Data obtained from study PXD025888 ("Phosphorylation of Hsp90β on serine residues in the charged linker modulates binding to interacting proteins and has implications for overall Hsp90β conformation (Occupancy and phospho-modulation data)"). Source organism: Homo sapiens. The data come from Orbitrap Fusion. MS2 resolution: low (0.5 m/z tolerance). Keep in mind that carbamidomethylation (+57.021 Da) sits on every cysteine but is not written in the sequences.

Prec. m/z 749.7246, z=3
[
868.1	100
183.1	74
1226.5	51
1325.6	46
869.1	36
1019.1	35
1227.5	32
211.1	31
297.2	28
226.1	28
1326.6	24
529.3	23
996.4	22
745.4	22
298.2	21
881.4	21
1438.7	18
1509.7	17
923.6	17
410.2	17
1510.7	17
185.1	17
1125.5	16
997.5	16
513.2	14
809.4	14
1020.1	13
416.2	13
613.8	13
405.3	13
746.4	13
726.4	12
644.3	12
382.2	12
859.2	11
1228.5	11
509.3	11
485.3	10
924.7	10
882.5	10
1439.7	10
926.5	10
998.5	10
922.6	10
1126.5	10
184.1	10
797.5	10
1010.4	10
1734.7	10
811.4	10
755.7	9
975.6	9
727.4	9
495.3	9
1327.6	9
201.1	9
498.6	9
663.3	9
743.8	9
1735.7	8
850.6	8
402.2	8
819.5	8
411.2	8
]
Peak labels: 183.1: a2, 185.1: y1, 211.1: b2, 405.3: b8^2, 416.2: y4, 495.3: b5-H2O, 513.2: b5, 529.3: y5, 613.8: y11^2, 644.3: y6, 663.3: y12^2, 743.8: precursor-H2O^3, 745.4: y7, 746.4: y7 M+1, 755.7: y14^2, 809.4: b8, 819.5: y15^2, 868.1: y16^2, 881.4: y8, 882.5: y8 M+1, 975.6: y18^2, 996.4: y9, 997.5: y9 M+1, 1019.1: y19^2, 1125.5: y10, 1126.5: y10 M+1, 1226.5: y11, 1227.5: y11 M+1, 1325.6: y12, 1326.6: y12 M+1, 1438.7: y13, 1439.7: y13 M+1, 1509.7: y14, 1510.7: y14 M+1, 1734.7: y16, 1735.7: y16 M+1
First choice: PLSSQPQAIVTEDK(+8)TDISSGR(+10), firm, 99%
Mods: a heavy SILAC label on K14 and a heavy SILAC label on R21 | Error: +0.5 ppm